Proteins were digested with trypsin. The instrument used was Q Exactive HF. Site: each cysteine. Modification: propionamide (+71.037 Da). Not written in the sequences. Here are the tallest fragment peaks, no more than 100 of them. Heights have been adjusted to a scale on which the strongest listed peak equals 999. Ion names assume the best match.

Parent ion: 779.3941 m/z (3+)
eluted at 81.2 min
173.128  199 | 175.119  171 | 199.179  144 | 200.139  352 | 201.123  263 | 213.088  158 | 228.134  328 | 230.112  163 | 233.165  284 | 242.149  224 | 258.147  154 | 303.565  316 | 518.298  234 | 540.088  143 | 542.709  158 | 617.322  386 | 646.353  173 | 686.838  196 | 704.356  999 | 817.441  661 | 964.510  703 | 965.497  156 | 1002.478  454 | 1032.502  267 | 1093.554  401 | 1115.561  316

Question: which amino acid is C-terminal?
The residue is lysine (K).

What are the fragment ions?
173.128 → IS-CO internal
200.139 → NL-CO internal
201.123 → IS internal
213.088 → PD internal
228.134 → NL internal
242.149 → LQ internal
258.147 → b2
518.298 → b4
617.322 → y6
646.353 → b5
686.838 → b12^2
704.356 → y7
817.441 → y8
964.510 → y9
1002.478 → b9
1093.554 → y10
1115.561 → b10

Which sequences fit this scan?
KEFLQSGPDLQEFISGNLADK
Chance of being right: 0.99

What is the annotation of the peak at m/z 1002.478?
The peak at m/z 1002.478 belongs to b9, i.e. the first 9 residues (KEFLQSGPD), charge 1+.

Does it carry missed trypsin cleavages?
Total missed: 1 (after K1).